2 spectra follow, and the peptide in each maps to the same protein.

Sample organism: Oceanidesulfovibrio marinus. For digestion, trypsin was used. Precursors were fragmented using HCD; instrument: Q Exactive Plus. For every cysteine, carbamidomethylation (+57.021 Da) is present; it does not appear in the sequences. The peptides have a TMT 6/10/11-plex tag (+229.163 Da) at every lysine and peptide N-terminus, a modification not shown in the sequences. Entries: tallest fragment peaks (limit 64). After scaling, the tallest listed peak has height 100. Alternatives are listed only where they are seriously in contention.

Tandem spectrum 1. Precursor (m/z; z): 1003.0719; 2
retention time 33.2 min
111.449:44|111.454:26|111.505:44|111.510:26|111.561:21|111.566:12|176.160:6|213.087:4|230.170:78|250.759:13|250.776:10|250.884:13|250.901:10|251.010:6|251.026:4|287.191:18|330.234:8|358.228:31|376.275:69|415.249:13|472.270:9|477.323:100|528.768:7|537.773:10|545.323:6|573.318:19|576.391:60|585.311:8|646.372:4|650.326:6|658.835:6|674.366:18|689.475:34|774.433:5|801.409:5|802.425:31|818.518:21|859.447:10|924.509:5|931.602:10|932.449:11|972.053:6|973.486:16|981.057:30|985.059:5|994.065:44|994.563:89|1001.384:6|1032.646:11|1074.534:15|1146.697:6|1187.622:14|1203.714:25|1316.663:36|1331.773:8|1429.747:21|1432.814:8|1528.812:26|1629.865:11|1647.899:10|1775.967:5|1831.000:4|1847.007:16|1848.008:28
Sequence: GAGGTTQGNTLEIVTK (99%)
What each peak is: 376.275 y1; 477.323 y2; 576.391 y3; 689.475 y4; 818.518 y5; 931.602 y6; 1032.646 y7; 1146.697 y8; 1203.714 y9; 1331.773 y10; 1432.814 y11; 1647.899 y14; 287.191 b1; 358.228 b2; 415.249 b3; 472.270 b4; 573.318 b5; 674.366 b6; 802.425 b7; 859.447 b8; 973.486 b9; 1074.534 b10; 1187.622 b11; 1316.663 b12; 1429.747 b13; 1528.812 b14; 1629.865 b15; 330.234 a2; 545.323 a5; 646.372 a6; 774.433 a7; 994.065 p-H2O 2+; 994.563 p-NH3 2+; 230.170 cleaved tag

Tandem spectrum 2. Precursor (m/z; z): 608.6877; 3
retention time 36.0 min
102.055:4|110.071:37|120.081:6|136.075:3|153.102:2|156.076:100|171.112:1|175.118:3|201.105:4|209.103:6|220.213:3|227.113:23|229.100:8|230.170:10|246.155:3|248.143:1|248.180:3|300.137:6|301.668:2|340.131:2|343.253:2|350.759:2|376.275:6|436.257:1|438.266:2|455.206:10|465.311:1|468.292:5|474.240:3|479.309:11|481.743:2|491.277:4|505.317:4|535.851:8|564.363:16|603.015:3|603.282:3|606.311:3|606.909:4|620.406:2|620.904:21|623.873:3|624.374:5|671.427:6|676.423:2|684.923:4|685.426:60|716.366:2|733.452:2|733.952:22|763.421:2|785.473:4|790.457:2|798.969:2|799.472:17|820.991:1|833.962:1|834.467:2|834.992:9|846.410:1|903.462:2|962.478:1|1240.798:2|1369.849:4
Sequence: LKQEIGLEPMAH (99%)
What each peak is: 156.076 y1; 227.113 y2; 455.206 y4; 343.253 b1; 350.759 b2 2+; 479.309 b4 2+; 535.851 b5 2+; 564.363 b6 2+; 1240.798 b7; 620.904 b7 2+; 1369.849 b8; 685.426 b8 2+; 733.952 b9 2+; 799.472 b10 2+; 834.992 b11 2+; 209.103 y2-H2O; 676.423 b8-H2O 2+; 603.015 p-NH3 3+; 171.112 int(IG); 201.105 int(PM-CO); 229.100 int(PM); 300.137 int(PMA); 102.055 imm E; 110.071 imm H; 230.170 cleaved tag

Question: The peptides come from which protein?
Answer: Methylenetetrahydrofolate reductase (metF, A0A6P1ZMM6).

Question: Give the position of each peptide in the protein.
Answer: GAGGTTQGNTLEIVTK (50-65), LKQEIGLEPMAH (66-77).

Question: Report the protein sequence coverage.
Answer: 9%, that is 28 of 309 residues.